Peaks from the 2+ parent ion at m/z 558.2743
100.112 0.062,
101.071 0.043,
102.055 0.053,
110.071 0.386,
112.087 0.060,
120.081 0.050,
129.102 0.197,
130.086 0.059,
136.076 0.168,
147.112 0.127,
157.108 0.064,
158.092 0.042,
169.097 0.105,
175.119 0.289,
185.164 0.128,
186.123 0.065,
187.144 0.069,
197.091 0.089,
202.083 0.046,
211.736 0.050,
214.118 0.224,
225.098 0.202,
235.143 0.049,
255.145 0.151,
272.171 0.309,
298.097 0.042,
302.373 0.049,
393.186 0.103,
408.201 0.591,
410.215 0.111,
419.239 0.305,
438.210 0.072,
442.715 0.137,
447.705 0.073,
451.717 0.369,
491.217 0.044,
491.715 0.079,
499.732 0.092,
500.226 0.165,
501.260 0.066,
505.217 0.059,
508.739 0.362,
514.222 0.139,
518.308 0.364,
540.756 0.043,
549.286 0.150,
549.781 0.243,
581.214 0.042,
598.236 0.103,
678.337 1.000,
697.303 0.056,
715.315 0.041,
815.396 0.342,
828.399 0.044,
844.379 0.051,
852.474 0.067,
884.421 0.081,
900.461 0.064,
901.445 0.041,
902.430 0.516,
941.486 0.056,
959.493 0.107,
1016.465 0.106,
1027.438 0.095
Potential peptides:
1. VNSHC[Carbamidomethyl]VFPR - 99%
Mass error: -0.1 ppm
Intensity explained: 72%
Bond coverage: 8 of 8
Measured neutral mass: 1114.534 Da
Cleavage: one end was not made by the enzyme
Assigned peaks:
110.071  H immonium
112.087  R-NH3 immonium
120.081  F immonium
157.108  y1-H2O
158.092  y1-NH3
175.119  y1
186.123  a2
197.091  b2-NH3
202.083  internal-NS
214.118  b2
225.098  internal-SH
255.145  y2-NH3
272.171  y2
298.097  internal-HC[Carbamidomethyl]
408.201  y6++
410.215  a4
419.239  y3
438.210  b4
442.715  y7-H2O++
451.717  y7++
499.732  y8-H2O++
500.226  y8-NH3++
508.739  y8++
518.308  y4
581.214  b5-NH3
598.236  b5
678.337  y5
697.303  b6
815.396  y6
844.379  b7
884.421  y7-H2O
902.430  y7
1016.465  y8

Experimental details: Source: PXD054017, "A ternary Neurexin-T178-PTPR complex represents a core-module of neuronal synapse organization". Species in the dataset: Mus musculus and Rattus norvegicus. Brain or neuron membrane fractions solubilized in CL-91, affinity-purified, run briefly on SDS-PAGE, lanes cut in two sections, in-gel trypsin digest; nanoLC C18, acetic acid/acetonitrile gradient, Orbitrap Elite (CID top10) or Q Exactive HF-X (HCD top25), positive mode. Sample details: material: brain membrane fraction; treatment: none (input membranes); method: Q Exactive HF-X, HCD top25. Proteins were digested with trypsin. MS2 fragmentation method: HCD.